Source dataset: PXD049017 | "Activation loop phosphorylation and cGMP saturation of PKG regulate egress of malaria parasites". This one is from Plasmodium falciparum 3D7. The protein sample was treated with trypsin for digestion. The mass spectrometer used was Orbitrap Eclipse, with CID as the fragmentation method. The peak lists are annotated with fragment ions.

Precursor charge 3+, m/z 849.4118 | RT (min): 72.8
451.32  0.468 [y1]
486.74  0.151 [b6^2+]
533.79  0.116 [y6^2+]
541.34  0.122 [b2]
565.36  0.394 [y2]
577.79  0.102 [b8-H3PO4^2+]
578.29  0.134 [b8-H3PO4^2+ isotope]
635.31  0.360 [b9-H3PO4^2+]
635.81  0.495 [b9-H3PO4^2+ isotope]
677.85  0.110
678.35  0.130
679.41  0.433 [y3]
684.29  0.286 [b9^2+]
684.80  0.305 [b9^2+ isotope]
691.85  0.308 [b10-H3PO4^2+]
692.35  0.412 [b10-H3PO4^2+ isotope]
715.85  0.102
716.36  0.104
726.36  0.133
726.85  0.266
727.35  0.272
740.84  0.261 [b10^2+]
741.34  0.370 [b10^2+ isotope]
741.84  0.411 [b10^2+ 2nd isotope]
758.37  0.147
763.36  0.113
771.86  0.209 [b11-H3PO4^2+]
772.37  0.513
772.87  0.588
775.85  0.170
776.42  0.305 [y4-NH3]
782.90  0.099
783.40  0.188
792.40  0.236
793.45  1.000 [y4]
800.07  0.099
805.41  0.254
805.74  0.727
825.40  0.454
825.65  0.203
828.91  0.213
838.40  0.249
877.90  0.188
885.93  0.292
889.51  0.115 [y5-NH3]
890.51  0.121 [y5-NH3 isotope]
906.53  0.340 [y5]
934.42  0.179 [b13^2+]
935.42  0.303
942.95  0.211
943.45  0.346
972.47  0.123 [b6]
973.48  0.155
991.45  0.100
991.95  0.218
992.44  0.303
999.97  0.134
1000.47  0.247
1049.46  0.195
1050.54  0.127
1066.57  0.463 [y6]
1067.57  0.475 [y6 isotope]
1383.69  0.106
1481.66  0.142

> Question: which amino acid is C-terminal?
That is lysine (K).

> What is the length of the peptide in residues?
Length: 16 residues.

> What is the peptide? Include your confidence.
1. [TMTpro]-VHNSDDLS[Phospho]DIC[Carbamidomethyl]INNNK[TMTpro], probability 99%

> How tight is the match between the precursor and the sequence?
Theory gives m/z 849.4116; the error is then +0.3 ppm.